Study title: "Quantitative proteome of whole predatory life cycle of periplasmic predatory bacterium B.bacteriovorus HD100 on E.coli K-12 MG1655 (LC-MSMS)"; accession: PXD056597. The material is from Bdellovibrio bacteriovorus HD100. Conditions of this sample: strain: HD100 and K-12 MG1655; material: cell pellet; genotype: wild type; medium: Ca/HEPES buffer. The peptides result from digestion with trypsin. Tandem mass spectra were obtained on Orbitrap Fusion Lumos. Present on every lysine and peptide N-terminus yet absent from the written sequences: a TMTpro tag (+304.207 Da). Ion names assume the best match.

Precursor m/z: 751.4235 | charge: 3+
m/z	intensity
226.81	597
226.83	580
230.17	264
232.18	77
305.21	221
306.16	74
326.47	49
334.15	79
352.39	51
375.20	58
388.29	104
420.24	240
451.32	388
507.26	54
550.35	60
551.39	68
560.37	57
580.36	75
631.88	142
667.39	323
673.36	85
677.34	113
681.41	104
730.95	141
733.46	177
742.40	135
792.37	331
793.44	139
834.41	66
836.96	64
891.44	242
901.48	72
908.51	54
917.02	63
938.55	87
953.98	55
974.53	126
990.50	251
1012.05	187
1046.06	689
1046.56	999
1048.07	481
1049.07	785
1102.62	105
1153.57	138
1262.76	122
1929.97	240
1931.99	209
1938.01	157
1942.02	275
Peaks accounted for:
* 451.32 = y1 +K
* 580.36 = y2 +E
* 667.39 = y3 +S
* 550.35 = y4²⁺ +K
* 1262.76 = y5 +Y
* 631.88 = y5²⁺
* 681.41 = y6²⁺ +V
* 730.95 = y7²⁺ +V
* 917.02 = y10²⁺ +QED
* 420.24 = b1 +D
* 677.34 = b3 +QE
* 792.37 = b4 +D
* 891.44 = b5 +V
* 990.50 = b6 +V
* 1153.57 = b7 +Y
* 793.44 = b8²⁺ +K
* 836.96 = b9²⁺ +S
* 901.48 = b10²⁺ +E
* 908.51 = y10-NH3²⁺
* 305.21 = cleaved tag
Proposed sequence: DQEDVVYKSEK (almost certain)
Formula: C81[13C]21H165N17[15N]6O32; Calculated mass: 2251.2518 Da; Mass error: -1.4 ppm; Share of listed intensity explained: 32%; Backbone bonds with an ion: 9 of 10; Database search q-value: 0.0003; Species: Bdellovibrio bacteriovorus; Observed mass: 2251.249 Da; Stretches of unproven order: Q2-E3